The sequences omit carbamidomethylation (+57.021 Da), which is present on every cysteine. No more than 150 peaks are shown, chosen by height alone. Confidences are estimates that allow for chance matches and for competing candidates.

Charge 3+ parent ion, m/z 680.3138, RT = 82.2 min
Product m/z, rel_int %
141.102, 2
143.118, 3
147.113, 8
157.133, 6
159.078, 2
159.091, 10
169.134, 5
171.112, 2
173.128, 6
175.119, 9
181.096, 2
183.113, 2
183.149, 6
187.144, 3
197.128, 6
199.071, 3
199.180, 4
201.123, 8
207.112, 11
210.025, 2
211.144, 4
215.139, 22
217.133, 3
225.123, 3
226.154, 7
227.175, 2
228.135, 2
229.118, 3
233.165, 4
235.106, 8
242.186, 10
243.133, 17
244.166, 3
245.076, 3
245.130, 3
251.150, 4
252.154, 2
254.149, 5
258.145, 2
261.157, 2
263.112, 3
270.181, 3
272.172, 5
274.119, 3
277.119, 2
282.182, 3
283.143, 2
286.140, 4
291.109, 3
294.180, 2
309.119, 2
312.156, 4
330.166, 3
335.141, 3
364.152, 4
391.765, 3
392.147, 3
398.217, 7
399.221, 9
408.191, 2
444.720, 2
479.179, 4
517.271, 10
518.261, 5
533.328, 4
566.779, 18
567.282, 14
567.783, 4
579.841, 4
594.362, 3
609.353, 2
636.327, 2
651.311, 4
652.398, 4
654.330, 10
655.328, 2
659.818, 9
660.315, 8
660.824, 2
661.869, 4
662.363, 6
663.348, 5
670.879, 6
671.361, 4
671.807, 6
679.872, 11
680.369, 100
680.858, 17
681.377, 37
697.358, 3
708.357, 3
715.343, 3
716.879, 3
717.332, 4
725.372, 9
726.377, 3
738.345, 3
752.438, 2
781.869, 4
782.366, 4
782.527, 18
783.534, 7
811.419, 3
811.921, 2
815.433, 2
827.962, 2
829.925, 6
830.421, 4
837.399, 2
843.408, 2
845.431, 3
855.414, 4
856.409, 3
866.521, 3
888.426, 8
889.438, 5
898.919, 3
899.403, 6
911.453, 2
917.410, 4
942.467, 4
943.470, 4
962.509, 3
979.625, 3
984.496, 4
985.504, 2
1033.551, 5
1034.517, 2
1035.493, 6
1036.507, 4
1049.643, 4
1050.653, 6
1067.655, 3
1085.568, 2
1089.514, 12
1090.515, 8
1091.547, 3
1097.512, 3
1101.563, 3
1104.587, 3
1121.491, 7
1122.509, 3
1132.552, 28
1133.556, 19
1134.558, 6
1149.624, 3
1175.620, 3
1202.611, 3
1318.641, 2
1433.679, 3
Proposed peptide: LESFEDWPFYAHGTSPR 99%
Modifications: none
Calculated mass: 2037.9221 Da
Cleavages seen: 12 of 16
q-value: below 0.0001
Neutral mass: 2037.920 Da
Order not fixed by the main ion series: L1-E2, F4-E5, G13-S15
Interpreted peaks:
m/z 159.091: imm(W)
m/z 175.119: y1
m/z 215.139: a2
m/z 225.123: b2-H2O
m/z 243.133: b2
m/z 272.172: y2
m/z 286.140: internal TSP
m/z 312.156: b3-H2O
m/z 330.166: b3
m/z 364.152: internal ESF
m/z 392.147: internal FED
m/z 408.191: internal PFY
m/z 444.720: y8^2
m/z 479.179: internal SFED
m/z 517.271: y5
m/z 518.261: y9^2
m/z 566.779: y10^2
m/z 567.282: y10^2 iso1
m/z 567.783: y10^2 iso2
m/z 636.327: y6-H2O
m/z 651.311: y11-NH3^2
m/z 654.330: y6
m/z 655.328: y6 iso1
m/z 659.818: y11^2
m/z 660.315: y11^2 iso1
m/z 717.332: y12^2
m/z 725.372: y7
m/z 726.377: y7 iso1
m/z 888.426: y8
m/z 898.919: y15^2
m/z 1035.493: y9
m/z 1132.552: y10
m/z 1133.556: y10 iso1
m/z 1134.558: y10 iso2
m/z 1318.641: y11
m/z 1433.679: y12

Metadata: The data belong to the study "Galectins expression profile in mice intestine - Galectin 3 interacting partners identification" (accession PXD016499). The sample under study is from Mus musculus. Sample conditions: strain: C57BL/6; material: jejunum enterocytes. Enzyme: trypsin. Precursors were fragmented using HCD.